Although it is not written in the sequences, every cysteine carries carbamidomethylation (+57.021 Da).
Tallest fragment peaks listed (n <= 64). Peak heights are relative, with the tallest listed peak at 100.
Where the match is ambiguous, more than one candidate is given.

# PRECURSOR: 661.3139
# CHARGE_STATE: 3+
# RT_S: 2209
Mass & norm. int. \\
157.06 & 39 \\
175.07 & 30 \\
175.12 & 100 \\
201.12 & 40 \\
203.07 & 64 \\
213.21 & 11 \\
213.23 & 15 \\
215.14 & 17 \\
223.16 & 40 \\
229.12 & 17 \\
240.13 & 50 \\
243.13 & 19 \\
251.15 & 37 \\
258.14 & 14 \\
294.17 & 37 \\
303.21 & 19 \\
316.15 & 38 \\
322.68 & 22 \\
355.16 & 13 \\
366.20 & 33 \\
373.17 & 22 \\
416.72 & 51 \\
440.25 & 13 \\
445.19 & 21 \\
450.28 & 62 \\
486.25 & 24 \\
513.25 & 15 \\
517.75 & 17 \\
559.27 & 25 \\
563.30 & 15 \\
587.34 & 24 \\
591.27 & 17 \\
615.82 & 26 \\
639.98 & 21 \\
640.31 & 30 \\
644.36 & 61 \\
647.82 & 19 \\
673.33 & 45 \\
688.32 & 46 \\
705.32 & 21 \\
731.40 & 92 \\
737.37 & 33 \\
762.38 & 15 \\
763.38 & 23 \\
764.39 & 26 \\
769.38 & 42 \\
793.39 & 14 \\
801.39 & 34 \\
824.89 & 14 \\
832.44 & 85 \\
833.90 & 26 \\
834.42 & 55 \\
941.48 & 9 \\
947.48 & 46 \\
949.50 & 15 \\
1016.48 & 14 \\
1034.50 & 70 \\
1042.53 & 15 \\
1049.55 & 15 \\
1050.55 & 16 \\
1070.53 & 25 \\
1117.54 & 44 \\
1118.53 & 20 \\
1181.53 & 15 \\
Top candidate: SDIEKDIM[+15.9949]SDTSGHFKR
Estimated confidence: 0.99
Modifications: oxidation on M8; Molecular formula: C82H132N24O31S; Theoretical neutral mass: 1980.9211 Da; Precursor mass error: -0.6 ppm; Share of listed intensity explained: 77%; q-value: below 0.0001; Protein: Annexin (DPMN_055249, A0A9D4HQH4); Protein's organism: Dreissena polymorpha; Residues whose order the peaks leave open: S1-D2
Assigned peaks:
- 175.12: y1
- 731.40: y6
- 832.44: y7
- 1034.50: y9
- 203.07: b2
- 450.28: y3
- 644.36: y5
- 416.72: y7^2
- 240.13: int(EK-H2O)
- 688.32: b6
- 947.48: y8
- 673.33: y12-CH4SO^2
- 1117.54: y10-CH4SO
- 769.38: y13^2
- 201.12: int(DI-CO)
- 316.15: b3
- 294.17: y4^2
- 801.39: b7
- 737.37: y13-CH4SO^2
- 366.20: y6^2
- 175.07: a2
- 640.31: parent-CH4SO^3+i
- 615.82: y11-CH4SO^2
- 833.90: y14^2
- 559.27: y10-CH4SO^2
- 587.34: y4
- 322.68: y5^2
- 373.17: int(EKD)
- 639.98: parent-CH4SO^3
- 445.19: b4
- 705.32: y12^2
- 647.82: y11^2
- 303.21: y2
- 243.13: int(IE)
- 517.75: y9^2
- 591.27: y10^2
- 229.12: int(DI)
- 215.14: int(IE-CO)
- 1181.53: y10
- 824.89: y14-H2O^2
- 1016.48: y9-H2O
- 258.14: int(EK)
- 355.16: int(EKD-H2O)

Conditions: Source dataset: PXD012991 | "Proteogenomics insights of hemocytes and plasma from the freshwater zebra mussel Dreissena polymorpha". Sampled organism(s): Dreissena polymorpha. Proteins were proteolysed with trypsin. Data were collected on Q Exactive.